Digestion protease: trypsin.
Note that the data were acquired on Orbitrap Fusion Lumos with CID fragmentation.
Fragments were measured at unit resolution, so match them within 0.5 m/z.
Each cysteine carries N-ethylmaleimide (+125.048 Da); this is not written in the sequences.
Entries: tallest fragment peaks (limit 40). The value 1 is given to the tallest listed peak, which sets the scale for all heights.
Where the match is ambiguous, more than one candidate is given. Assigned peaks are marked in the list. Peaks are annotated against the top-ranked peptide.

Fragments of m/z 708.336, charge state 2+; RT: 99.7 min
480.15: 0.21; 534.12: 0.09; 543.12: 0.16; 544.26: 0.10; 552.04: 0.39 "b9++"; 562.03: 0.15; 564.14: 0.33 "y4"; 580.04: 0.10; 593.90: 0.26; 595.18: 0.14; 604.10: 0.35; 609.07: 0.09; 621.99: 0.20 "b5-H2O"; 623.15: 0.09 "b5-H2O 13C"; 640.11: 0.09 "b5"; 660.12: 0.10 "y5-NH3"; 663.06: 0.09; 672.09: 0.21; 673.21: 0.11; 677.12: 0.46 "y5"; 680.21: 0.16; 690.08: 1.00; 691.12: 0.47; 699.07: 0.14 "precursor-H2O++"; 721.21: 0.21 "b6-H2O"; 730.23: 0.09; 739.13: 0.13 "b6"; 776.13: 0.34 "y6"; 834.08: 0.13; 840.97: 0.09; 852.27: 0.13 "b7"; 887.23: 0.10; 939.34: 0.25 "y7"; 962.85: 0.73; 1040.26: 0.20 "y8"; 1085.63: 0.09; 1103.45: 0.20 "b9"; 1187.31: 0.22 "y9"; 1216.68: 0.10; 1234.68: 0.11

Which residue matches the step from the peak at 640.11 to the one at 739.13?
The residue mass of valine (V) is 99.07, which matches the gap of 99.02.

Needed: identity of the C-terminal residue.
Y (tyrosine).

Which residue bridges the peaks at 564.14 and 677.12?
gap=112.98; residue=leucine or isoleucine (L/I); residue mass=113.08

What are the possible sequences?
* EVFTYVLNHMY (prob. 0.99)

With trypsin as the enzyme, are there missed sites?
There are none.